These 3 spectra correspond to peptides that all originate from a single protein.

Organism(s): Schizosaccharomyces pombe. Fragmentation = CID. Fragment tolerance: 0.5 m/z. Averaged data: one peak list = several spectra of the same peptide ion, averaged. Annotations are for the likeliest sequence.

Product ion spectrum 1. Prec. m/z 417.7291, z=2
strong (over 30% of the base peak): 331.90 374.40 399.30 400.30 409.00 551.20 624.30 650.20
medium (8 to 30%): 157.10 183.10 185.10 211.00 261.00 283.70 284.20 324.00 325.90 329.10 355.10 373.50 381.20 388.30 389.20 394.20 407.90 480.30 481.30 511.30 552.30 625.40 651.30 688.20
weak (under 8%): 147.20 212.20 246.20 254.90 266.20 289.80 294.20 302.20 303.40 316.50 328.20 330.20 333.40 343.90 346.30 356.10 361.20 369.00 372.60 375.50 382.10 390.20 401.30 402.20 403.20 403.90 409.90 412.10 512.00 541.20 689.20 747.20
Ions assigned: 147.20 y1 | 294.20 y2 | 480.30 y3 | 551.20 y4 | 650.20 y5 | 325.90 y5++ | 747.20 y6 | 374.40 y6++ | 185.10 b2 | 284.20 b3 | 355.10 b4 | 541.20 b5 | 688.20 b6 | 266.20 b3-H2O | 157.10 a2 | 409.00 parent-H2O++ | 356.10 b4 isotope | 481.30 y3 isotope | 552.30 y4 isotope | 651.30 y5 isotope | 689.20 b6 isotope
Proposed sequence: SPVAWFK
Confidence: 0.99

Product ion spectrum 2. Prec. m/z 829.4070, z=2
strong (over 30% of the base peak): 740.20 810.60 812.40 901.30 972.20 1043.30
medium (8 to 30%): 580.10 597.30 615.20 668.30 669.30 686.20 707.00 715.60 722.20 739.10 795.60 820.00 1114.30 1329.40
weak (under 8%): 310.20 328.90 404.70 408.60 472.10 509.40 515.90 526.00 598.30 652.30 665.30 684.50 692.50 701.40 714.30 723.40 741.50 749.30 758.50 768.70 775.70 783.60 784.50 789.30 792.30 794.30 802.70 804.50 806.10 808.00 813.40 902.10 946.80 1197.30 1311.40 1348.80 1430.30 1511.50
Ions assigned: 901.30 y7 | 972.20 y8 | 1043.30 y9 | 1114.30 y10 | 1329.40 y12 | 715.60 y13++ | 328.90 b3 | 615.20 b6 | 686.20 b7 | 1511.50 b14 | 1197.30 y11-H2O | 1311.40 y12-H2O | 707.00 y13-H2O++ | 526.00 b5-H2O | 597.30 b6-H2O | 668.30 b7-H2O | 669.30 b7-NH3 | 739.10 b8-H2O | 740.20 b8-NH3 | 820.00 parent-H2O++
Proposed sequence: NLTNTAAAPTTYEYK
Confidence: 0.99

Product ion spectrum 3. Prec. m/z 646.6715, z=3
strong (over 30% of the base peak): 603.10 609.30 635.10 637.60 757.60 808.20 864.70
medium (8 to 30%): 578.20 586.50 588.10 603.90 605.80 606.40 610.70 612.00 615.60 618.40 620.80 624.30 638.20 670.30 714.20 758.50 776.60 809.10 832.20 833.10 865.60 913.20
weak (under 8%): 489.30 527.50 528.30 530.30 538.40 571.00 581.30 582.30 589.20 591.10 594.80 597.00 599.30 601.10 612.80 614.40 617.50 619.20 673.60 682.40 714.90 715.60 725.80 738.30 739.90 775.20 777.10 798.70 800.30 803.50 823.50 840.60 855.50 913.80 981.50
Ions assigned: 981.50 y8 | 670.30 y12++ | 714.20 y13++ | 757.60 y14++ | 808.20 y15++ | 864.70 y16++ | 913.20 y17++ | 609.30 y17+++ | 599.30 b6 | 832.20 b16++
Proposed sequence: LPLTSSSLSAAAYRPM(+15.99)EK
Confidence: 0.99

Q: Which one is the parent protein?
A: Uncharacterized protein C63.14 (SPCC63.14, Q9Y7U0).

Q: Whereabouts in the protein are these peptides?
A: NLTNTAAAPTTYEYK (363-377), LPLTSSSLSAAAYRPMEK (480-497), SPVAWFK (1018-1024).

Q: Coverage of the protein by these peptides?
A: The covered part amounts to 40 of 1184 residues (3%).